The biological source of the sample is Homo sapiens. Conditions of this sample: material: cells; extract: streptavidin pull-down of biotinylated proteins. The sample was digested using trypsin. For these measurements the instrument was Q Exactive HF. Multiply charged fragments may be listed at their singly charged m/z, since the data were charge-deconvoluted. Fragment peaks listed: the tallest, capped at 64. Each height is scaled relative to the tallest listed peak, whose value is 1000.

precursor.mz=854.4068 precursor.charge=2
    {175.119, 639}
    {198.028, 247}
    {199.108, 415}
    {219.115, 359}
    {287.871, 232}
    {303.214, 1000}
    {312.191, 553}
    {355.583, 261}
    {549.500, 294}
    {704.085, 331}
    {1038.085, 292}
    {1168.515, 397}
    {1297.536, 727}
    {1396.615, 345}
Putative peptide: TPLVEFEEEESDKR
Confidence: probable, 90%
PTMs: none | Mass error: -0.5 ppm | Matched intensity: 67% | Backbone bonds with an ion: 6 of 13 | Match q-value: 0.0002 | Source protein: Methylcrotonoyl-CoA carboxylase subunit alpha, mitochondrial (MCCC1, Q96RQ3) | Residues the ladder does not order: T1-P2, F6-D12
Fragment matches:
175.119 y1
199.108 b2
303.214 y2
312.191 b3
1168.515 y9
1297.536 y10
1396.615 y11